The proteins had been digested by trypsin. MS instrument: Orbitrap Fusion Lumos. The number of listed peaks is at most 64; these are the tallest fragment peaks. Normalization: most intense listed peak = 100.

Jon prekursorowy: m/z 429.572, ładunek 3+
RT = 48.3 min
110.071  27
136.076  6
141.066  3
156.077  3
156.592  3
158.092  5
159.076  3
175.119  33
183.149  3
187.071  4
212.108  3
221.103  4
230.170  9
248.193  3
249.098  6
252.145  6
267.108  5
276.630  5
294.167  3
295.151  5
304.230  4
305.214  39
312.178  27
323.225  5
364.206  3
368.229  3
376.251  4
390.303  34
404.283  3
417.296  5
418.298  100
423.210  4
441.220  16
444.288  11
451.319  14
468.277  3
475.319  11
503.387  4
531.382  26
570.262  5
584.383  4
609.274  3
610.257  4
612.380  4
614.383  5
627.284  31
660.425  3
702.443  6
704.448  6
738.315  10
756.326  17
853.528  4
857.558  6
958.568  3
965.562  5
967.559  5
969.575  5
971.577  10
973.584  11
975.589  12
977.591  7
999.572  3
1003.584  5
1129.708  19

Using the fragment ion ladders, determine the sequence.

Converting the precursor at m/z 429.572 (3+) to neutral mass gives 1285.694 Da.

The y series is read from the C-terminus and starts from water plus a proton (19.018):
y1 175.119: +156.101 = R
y2 312.178: +137.059 = H
y3 441.220: +129.042 = E
y4 570.262: +129.042 = E
y5 627.284: +57.022 = G
y6 756.326: +129.042 = E
Difference between MH+ and the last y ion: 530.38 = maybe L/I + L/I, after taking off the terminal +304.21

b ions read from the N-terminal end; the starting point is a proton (1.007):
b1 418.298: +417.291 = L/I with the terminal +304.21
b2 531.382: +113.084 = L/I
b3 660.425: +129.043 = E

Match = (+304.21)-LLEGEEHR, mass (calc.) = 1285.695 Da. The ladders do not distinguish L from I.

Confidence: 0.99
Explained peaks: 175.119 y1 | 312.178 y2 | 156.592 y2²⁺ | 441.220 y3 | 570.262 y4 | 627.284 y5 | 756.326 y6 | 418.298 b1 | 531.382 b2 | 660.425 b3 | 158.092 y1-NH3 | 294.167 y2-H2O | 295.151 y2-NH3 | 423.210 y3-H2O | 212.108 y3-H2O²⁺ | 276.630 y4-H2O²⁺ | 609.274 y5-H2O | 610.257 y5-NH3 | 738.315 y6-H2O | 390.303 a1 | 503.387 a2 | 159.076 internal EG-CO | 187.071 internal EG | 249.098 internal EH-H2O | 267.108 internal EH | 110.071 Imm-H | 305.214 whole tag